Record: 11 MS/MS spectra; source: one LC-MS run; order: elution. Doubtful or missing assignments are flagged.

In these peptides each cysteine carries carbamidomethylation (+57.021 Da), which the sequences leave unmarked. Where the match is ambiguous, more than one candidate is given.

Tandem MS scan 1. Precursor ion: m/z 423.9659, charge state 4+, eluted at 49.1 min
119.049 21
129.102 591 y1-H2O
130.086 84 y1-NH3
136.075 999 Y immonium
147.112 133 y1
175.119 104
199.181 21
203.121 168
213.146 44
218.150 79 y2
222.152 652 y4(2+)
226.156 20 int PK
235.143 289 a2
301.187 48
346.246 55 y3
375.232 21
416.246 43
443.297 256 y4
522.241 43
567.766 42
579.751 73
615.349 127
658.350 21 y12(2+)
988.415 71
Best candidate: VYDGENLKDTDPKAK, probability 90%
Chemical formula: C73H117N19O27; Matched intensity: 79%; Measured neutral mass: 1691.834 Da

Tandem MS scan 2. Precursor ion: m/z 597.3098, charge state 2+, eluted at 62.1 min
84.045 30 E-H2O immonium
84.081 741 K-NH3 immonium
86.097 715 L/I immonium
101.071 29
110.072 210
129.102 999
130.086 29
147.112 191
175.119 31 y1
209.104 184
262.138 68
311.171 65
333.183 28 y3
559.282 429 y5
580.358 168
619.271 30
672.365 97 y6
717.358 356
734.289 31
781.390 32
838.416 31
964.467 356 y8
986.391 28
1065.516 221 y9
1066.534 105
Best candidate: KTYEIPEASR, probability 99%
Chemical formula: C52H84N14O18; Matched intensity: 51%; Measured neutral mass: 1192.605 Da

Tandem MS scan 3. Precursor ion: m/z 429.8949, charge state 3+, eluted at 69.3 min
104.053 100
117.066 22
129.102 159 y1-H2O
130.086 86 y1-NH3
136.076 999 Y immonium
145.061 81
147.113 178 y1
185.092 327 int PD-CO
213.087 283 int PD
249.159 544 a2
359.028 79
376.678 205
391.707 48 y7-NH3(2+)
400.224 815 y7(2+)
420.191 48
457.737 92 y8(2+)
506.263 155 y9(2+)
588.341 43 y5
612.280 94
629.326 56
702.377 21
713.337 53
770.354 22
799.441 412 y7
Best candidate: LYPDPNGDRLK, probability 99%
Chemical formula: C57H90N16O18; Matched intensity: 84%; Measured neutral mass: 1286.663 Da

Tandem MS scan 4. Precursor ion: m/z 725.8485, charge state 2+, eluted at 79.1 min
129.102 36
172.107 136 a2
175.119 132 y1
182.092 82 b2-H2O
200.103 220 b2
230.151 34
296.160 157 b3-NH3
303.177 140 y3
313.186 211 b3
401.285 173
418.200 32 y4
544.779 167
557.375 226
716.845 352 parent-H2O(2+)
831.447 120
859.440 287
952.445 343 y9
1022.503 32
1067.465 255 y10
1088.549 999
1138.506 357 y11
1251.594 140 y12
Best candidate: QAIADGSYQVDAGR, probability 99%
Chemical formula: C60H95N19O23; Matched intensity: 55%; Measured neutral mass: 1449.682 Da

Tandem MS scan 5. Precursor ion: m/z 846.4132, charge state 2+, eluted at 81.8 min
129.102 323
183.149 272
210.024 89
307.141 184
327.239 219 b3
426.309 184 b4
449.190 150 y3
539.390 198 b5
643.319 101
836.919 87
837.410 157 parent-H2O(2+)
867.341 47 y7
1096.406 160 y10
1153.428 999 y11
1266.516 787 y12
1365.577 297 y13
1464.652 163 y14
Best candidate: KVVVLGGGDTAMDCNR, probability 90%
Chemical formula: C68H118N22O24S2; Matched intensity: 76%; Measured neutral mass: 1690.812 Da

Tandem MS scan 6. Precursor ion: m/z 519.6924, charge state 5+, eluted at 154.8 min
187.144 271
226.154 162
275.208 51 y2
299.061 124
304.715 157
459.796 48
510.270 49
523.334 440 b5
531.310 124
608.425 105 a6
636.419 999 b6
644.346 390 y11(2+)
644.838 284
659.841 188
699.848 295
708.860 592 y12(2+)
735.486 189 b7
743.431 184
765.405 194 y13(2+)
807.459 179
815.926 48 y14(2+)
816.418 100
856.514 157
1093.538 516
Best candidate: LGRPVLVGTATIETSEHMSNLLKK, probability 90%
Chemical formula: C113H196N32O35S; Matched intensity: 51%; Measured neutral mass: 2593.426 Da

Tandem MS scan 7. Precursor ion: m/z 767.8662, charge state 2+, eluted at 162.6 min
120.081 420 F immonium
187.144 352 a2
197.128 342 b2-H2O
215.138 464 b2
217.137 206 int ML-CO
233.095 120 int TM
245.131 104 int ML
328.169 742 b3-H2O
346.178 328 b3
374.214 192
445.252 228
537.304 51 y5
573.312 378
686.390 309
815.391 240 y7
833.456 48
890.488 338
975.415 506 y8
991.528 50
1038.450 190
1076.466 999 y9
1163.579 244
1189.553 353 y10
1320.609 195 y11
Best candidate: ITMLTCYDATFAK, probability 99%
Chemical formula: C68H107N15O21S2; Matched intensity: 73%; Measured neutral mass: 1533.718 Da
Likely interfering peptide: TPFYAESGGQVGDTGFLQAGAAR (3+), giving y4 374.214, y5 445.252, y6 573.312, y7 686.390, y8 833.456, y10 991.528, b10 1038.450, y12 1163.579

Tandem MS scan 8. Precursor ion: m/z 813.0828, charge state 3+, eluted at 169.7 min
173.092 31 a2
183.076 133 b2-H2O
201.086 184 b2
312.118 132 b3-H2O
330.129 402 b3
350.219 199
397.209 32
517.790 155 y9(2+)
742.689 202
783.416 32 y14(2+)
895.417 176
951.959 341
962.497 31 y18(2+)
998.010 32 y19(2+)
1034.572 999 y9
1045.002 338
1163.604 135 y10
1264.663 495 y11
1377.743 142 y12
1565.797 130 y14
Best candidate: EAEIATGTVGMITEPAQAEHILR, probability 90%
Chemical formula: C104H173N29O36S; Matched intensity: 70%; Measured neutral mass: 2436.227 Da

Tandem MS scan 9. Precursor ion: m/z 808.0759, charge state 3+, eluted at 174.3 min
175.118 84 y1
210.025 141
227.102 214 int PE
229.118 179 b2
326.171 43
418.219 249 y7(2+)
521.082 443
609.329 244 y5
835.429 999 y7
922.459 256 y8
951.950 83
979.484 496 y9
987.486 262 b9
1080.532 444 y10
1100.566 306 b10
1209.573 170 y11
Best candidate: IDEEMGKLAILETGSPEYAVTR, probability 45%; LDEEMGKLAILETGSPEYAVTR, probability 45%
I/L variants: identical fragment masses.
Measured neutral mass: 2421.206 Da

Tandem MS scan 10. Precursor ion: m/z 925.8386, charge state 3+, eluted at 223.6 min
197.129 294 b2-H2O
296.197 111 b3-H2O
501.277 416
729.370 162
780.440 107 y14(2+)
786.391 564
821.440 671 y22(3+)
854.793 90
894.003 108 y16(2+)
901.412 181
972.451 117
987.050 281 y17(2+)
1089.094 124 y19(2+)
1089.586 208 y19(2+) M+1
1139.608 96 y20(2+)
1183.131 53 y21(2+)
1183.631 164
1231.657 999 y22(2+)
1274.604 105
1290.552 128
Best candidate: ITVPSTGFWNITIDTVTTRPISVTR, probability 90%
Chemical formula: C125H203N33O38; Matched intensity: 61%; Measured neutral mass: 2774.494 Da
Likely interfering peptide: NMITGAAQMDGAILVCSAADGPMPQTR (3+), giving y4 501.277, y6 729.370, y7 786.391, y12 1290.552

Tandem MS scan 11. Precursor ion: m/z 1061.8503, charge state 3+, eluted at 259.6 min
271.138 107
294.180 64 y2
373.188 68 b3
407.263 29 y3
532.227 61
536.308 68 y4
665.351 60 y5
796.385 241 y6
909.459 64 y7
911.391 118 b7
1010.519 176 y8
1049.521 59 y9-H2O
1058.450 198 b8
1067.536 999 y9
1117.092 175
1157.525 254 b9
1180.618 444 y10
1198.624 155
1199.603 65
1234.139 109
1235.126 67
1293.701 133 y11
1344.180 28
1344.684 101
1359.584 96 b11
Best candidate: VICFDEFFVSDITDAMILGTLMEELFK, probability 99%
Chemical formula: C146H223N29O44S3; Matched intensity: 78%; Measured neutral mass: 3182.529 Da

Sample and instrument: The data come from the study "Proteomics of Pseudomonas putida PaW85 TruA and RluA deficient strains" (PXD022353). Source species: Pseudomonas putida KT2440. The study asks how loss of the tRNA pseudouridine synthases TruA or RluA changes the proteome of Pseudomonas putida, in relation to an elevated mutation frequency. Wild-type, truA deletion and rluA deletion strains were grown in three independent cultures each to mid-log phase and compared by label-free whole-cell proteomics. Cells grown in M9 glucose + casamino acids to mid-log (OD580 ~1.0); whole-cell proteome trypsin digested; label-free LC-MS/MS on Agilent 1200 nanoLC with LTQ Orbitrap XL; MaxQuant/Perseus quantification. Recorded for this sample: strain: PaW85 (KT2440 isogenic); material: whole cells; genotype: wild type; medium: M9 glucose + casamino acids; time: mid-log phase. The enzyme used for digestion was trypsin. Source instrument: LTQ Orbitrap XL.